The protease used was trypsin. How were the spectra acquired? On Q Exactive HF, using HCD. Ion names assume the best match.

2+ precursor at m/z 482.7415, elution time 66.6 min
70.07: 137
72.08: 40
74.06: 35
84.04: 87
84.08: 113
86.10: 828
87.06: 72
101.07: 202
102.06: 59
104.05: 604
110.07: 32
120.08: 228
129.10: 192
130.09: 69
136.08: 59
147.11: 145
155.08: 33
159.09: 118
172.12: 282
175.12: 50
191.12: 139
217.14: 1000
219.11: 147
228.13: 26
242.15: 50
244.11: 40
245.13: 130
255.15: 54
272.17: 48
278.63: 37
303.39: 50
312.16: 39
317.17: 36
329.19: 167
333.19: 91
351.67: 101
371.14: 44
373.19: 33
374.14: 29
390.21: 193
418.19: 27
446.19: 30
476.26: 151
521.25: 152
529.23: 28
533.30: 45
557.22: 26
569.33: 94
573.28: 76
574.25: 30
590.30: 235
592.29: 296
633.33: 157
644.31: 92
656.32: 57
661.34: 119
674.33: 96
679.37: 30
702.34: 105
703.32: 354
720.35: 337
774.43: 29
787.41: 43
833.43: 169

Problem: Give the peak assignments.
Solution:
m/z 147.11: y1
m/z 333.19: y2
m/z 390.21: y3
m/z 521.25: y4
m/z 592.29: y5
m/z 720.35: y6
m/z 833.43: y7
m/z 245.13: b2
m/z 373.19: b3
m/z 129.10: y1-H2O
m/z 130.09: y1-NH3
m/z 703.32: y6-NH3
m/z 217.14: a2
m/z 242.15: internal LQ
m/z 244.11: internal GW
m/z 446.19: internal AMGW
m/z 84.04: Imm-Q-NH3
m/z 84.08: Imm-K-NH3
m/z 86.10: Imm-L/I
m/z 101.07: Imm-Q
m/z 104.05: Imm-M
m/z 159.09: Imm-W

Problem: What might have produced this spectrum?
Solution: MLQAMGWK 99%

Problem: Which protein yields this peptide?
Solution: RNA-binding protein 10 (RBM10, P98175), residues 865 to 872.

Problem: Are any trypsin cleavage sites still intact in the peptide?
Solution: No, none.